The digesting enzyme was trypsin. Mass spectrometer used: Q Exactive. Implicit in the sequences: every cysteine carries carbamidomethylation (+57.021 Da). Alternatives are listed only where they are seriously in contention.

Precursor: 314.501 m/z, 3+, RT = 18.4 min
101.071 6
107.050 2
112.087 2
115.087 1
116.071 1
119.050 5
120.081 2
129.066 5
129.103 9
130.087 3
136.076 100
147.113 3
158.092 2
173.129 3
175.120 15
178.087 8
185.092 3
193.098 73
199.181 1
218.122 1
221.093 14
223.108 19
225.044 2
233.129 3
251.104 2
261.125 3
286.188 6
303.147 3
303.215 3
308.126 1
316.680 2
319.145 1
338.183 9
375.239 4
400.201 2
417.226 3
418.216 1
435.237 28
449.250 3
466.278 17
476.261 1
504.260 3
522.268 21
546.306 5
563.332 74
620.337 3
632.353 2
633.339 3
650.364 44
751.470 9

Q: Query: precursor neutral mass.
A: The expression (m/z − 1.00728) × 3 evaluates to 940.481 Da.

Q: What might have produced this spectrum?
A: AGYSPYRK [0.99]

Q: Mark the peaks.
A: 101.071 a2, 112.087 R-NH3 immonium, 129.066 b2, 129.103 y1-H2O, 130.087 y1-NH3, 136.076 Y immonium, 147.113 y1, 185.092 SP internal, 193.098 GY-CO internal, 221.093 GY internal, 223.108 YS-CO internal, 233.129 PY-CO internal, 251.104 YS internal, 261.125 PY internal, 286.188 y2-NH3, 303.215 y2, 308.126 GYS internal, 316.680 y5-H2O++, 417.226 PYR internal, 449.250 y3-NH3, 466.278 y3, 504.260 SPYR internal, 546.306 y4-NH3, 563.332 y4, 632.353 y5-H2O, 633.339 y5-NH3, 650.364 y5

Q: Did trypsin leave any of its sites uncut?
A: 1 found, after R7.